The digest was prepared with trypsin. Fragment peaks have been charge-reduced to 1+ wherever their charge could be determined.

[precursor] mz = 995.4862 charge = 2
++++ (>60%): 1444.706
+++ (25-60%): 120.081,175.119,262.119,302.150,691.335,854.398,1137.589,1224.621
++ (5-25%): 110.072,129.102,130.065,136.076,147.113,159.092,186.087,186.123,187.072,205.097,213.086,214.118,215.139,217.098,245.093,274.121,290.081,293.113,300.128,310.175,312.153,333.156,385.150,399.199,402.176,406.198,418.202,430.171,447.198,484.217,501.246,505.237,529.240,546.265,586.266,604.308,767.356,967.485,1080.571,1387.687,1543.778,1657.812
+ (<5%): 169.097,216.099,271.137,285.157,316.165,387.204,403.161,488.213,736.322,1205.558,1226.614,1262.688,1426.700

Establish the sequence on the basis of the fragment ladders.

The precursor is at m/z 995.4862, its charge is 2+, and its neutral mass is 1988.958 Da.

y ladder, read from the C-terminal end, beginning with water plus a proton (19.018):
y1 175.119: +156.101 = R
y3 418.202: +243.083 = maybe D + Q, or E + N, or G + W; order not shown
y4 505.237: +87.035 = S
y5 604.308: +99.071 = V
y6 691.335: +87.027 = S
y7 854.398: +163.063 = Y
y8 967.485: +113.087 = L/I
y9 1080.571: +113.086 = L/I
y10 1137.589: +57.018 = G
y11 1224.621: +87.032 = S
y12 1387.687: +163.066 = Y
y13 1444.706: +57.019 = G
y14 1543.778: +99.072 = V
y15 1657.812: +114.034 = N
Last y ion to whole peptide (MH+): 332.15 = an unread stretch

Take a proton (1.007) as the start and read the b series from the N-terminus:
b2 262.119: +261.112 = maybe F + N; order not shown
b3 333.156: +71.037 = A
b4 447.198: +114.042 = N
b5 546.265: +99.067 = V

Partial sequence: (261.112 Da)ANVGYSGLLYSVS(243.083 Da)R. L = Leu or Ile.

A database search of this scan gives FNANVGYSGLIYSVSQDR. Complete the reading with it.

Gap 261.112 -> FN (261.111)
Gap 243.083 -> QD (243.086)
Peptide mass: 1988.959 Da (calculated).

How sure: very strong
What each peak is: 1444.71 y13; 1224.62 y11; 120.08 F immonium; 262.12 b2; 175.12 y1; 854.40 y7; 1137.59 y10; 691.34 y6; 505.24 y4; 967.49 y8; 1387.69 y12; 333.16 b3; 1543.78 y14; 136.08 Y immonium; 186.09 NA internal; 447.20 b4; 546.27 b5; 214.12 NV internal; 430.17 b4-NH3; 1080.57 y9; 586.27 b6-NH3; 300.13 NAN internal; 604.31 y5; 245.09 b2-NH3; 1657.81 y15; 186.12 NV-CO internal; 418.20 y3; 529.24 b5-NH3; 399.20 NANV internal; 285.16 ANV internal; 216.10 SQ internal; 1426.70 y13-H2O; 488.21 y4-NH3